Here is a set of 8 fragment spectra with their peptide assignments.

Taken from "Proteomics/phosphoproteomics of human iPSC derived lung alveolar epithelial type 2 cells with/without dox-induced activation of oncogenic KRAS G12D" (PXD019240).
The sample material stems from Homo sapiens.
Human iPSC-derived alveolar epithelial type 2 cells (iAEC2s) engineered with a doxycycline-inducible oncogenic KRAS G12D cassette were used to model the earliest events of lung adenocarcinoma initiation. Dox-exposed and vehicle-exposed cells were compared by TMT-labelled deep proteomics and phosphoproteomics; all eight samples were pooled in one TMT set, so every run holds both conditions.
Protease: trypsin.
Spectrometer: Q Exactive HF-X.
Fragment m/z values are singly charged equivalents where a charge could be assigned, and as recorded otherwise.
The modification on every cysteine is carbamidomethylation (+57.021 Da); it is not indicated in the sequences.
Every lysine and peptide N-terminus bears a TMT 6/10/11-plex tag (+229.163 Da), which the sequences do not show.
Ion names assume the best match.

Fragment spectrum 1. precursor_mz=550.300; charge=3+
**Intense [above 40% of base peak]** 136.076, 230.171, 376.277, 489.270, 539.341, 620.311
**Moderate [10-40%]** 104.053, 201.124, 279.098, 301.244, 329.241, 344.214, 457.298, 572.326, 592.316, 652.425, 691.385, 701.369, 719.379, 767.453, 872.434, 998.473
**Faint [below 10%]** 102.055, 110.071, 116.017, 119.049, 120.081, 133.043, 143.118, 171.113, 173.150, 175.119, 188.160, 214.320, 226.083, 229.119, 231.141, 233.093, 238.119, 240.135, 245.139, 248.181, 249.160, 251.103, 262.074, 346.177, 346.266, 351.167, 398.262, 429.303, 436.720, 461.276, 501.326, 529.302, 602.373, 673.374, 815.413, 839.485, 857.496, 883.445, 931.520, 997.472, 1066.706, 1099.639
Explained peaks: 376.277 is y1; 539.341 is y2; 652.425 is y3; 767.453 is y4; 329.241 is b1; 489.270 is b2; 620.311 is b3; 719.379 is b4; 997.472 is b6; 701.369 is b4-H2O; 301.244 is a1; 461.276 is a2; 592.316 is a3; 691.385 is a4; 201.124 is int. DL-CO; 229.119 is int. DL; 251.103 is int. YD-CO; 279.098 is int. YD; 104.053 is immonium M; 133.043 is immonium C(cam); 136.076 is immonium Y; 230.171 is whole tag
Call: VCMVYDLYK, probability 0.99

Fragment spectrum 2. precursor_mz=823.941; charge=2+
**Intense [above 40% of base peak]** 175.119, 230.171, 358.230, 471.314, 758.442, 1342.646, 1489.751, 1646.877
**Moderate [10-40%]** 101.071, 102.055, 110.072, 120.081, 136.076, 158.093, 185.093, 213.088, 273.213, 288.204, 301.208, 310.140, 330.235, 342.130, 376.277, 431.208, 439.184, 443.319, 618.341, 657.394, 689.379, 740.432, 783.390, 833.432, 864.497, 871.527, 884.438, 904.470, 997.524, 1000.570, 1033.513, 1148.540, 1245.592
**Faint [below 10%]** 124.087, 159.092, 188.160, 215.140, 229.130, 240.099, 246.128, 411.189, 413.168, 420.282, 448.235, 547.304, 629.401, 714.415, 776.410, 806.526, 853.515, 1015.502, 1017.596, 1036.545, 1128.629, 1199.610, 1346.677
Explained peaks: 175.119 is y1; 864.497 is y8; 1036.545 is y10; 1199.610 is y11; 1346.677 is y12; 301.208 is b1; 783.390 is b5; 884.438 is b6; 997.524 is b7; 158.093 is y1-NH3; 229.130 is y2-NH3; 273.213 is a1; 420.282 is a2; 1646.877 is prec; 120.081 is immonium F; 136.076 is immonium Y; 230.171 is whole tag
Call: AFYGDTLVTGFAR, probability 0.99

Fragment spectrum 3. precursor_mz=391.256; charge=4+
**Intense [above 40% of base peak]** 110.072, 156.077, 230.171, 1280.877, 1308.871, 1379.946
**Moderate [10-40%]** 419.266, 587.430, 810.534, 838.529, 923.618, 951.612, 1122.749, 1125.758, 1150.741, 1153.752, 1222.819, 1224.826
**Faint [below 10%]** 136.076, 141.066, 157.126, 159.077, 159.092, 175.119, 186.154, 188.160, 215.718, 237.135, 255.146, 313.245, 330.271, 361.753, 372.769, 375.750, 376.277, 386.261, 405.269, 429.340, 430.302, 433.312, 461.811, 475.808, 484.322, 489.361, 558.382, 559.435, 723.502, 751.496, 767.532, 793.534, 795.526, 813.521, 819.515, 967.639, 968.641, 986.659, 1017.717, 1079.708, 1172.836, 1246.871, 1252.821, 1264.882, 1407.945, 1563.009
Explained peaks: 156.077 is y1; 255.146 is y2; 587.430 is b1; 375.750 is b2++; 419.266 is b3++; 475.808 is b4++; 237.135 is y2-H2O; 819.515 is b3-H2O; 559.435 is a1; 558.382 is int. SIK; 110.072 is immonium H; 136.076 is immonium Y; 230.171 is whole tag
Call: KYSIKVH, probability 0.99

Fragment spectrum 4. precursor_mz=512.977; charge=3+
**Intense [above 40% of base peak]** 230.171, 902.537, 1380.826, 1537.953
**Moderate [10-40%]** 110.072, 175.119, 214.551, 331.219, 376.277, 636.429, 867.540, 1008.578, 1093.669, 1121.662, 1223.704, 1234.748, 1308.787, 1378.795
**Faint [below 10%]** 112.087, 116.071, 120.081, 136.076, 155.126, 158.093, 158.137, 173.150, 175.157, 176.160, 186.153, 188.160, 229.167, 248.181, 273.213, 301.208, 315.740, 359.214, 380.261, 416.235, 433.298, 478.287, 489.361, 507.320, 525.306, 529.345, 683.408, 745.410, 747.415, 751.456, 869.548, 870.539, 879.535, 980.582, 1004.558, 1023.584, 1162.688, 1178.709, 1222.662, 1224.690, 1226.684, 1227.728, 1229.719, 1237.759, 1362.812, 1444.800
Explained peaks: 175.119 is y1; 529.345 is y4; 1178.709 is y7; 359.214 is b1; 879.535 is b3; 1008.578 is b4; 1121.662 is b5; 1234.748 is b6; 1362.812 is b7; 158.093 is y1-NH3; 331.219 is a1; 980.582 is a4; 1093.669 is a5; 112.087 is immonium R-NH3; 136.076 is immonium Y; 230.171 is whole tag
Call: EYKELLQR, probability 0.98

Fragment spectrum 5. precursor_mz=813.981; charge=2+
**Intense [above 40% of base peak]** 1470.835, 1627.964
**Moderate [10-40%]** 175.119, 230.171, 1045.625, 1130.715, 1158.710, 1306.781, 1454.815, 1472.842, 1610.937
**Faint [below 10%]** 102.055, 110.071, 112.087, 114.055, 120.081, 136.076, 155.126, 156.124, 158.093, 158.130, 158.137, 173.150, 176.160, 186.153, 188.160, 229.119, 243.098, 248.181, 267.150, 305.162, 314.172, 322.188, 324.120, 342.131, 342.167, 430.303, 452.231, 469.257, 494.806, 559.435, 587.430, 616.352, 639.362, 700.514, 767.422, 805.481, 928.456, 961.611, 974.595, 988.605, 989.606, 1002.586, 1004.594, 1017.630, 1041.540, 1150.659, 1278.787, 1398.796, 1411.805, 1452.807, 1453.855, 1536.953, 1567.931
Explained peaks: 175.119 is y1; 322.188 is y2; 469.257 is y3; 639.362 is y5; 767.422 is y6; 587.430 is b1; 700.514 is b2; 988.605 is b4; 494.806 is b4++; 1045.625 is b5; 1158.710 is b6; 158.093 is y1-NH3; 305.162 is y2-NH3; 452.231 is y3-NH3; 559.435 is a1; 1017.630 is a5; 1130.715 is a6; 112.087 is immonium R-NH3; 120.081 is immonium F; 230.171 is whole tag; 989.606 is b4 13C
Call: KLCQGLFFR, probability 0.99

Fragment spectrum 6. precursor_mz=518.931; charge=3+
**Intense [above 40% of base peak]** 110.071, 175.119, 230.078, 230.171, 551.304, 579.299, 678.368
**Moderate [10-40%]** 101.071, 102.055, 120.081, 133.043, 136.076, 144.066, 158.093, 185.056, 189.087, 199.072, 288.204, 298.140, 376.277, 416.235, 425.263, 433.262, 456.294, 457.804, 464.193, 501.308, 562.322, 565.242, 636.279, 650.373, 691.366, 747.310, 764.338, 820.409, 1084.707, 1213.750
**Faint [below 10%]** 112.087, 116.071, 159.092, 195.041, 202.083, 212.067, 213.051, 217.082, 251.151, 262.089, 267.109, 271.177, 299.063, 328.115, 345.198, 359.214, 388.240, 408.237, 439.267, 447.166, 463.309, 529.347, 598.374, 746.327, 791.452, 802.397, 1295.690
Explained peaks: 175.119 is y1; 464.193 is y3; 565.242 is y4; 636.279 is y5; 764.338 is y6; 359.214 is b1; 416.235 is b2; 579.299 is b3; 678.368 is b4; 791.452 is b5; 158.093 is y1-NH3; 447.166 is y3-NH3; 746.327 is y6-H2O; 747.310 is y6-NH3; 388.240 is a2; 551.304 is a3; 650.373 is a4; 101.071 is immonium Q; 102.055 is immonium E; 112.087 is immonium R-NH3; 133.043 is immonium C(cam); 136.076 is immonium Y; 230.171 is whole tag
Call: EGYVLQATCER, probability 0.99

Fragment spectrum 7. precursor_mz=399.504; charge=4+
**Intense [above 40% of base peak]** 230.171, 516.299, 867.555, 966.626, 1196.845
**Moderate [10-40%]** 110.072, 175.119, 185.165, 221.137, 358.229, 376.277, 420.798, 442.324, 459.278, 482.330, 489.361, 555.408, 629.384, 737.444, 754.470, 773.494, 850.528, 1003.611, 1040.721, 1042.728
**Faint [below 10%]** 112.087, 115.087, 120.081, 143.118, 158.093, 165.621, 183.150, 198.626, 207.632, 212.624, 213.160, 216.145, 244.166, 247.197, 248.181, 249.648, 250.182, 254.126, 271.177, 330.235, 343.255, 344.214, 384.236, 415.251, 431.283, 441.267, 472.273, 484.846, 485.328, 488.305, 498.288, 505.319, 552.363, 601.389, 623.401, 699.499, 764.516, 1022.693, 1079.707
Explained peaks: 175.119 is y1; 754.470 is y6; 867.555 is y7; 966.626 is y8; 1079.707 is y9; 358.229 is b1; 459.278 is b2; 516.299 is b3; 629.384 is b4; 158.093 is y1-NH3; 271.177 is y2-NH3; 623.401 is y5-NH3; 737.444 is y6-NH3; 850.528 is y7-NH3; 441.267 is b2-H2O; 498.288 is b3-H2O; 330.235 is a1; 431.283 is a2; 488.305 is a3; 601.389 is a4; 185.165 is int. IV-CO; 213.160 is int. IV; 384.236 is int. LNR; 112.087 is immonium R-NH3; 230.171 is whole tag
Call: QTGIVLNRPVLR, probability 0.99

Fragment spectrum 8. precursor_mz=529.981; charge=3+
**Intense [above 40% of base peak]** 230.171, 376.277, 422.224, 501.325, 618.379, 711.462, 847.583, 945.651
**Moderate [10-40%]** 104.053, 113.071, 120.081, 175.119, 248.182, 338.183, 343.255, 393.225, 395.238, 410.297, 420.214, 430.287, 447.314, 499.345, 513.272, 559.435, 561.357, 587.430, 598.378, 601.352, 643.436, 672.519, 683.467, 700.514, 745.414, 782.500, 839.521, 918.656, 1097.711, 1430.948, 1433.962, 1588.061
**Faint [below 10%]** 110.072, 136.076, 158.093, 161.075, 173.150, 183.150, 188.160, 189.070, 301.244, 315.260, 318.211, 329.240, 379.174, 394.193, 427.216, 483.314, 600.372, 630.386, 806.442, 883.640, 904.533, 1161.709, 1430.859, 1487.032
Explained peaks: 376.277 is y1; 447.314 is y2; 561.357 is y3; 618.379 is y4; 806.442 is y6; 343.255 is b1; 430.287 is b2; 501.325 is b3; 598.378 is b4; 711.462 is b5; 782.500 is b6; 839.521 is b7; 600.372 is y4-H2O; 601.352 is y4-NH3; 483.314 is b3-H2O; 315.260 is a1; 683.467 is a5; 104.053 is immonium M; 230.171 is whole tag
Call: LSAPLAGMGNAK, probability 0.99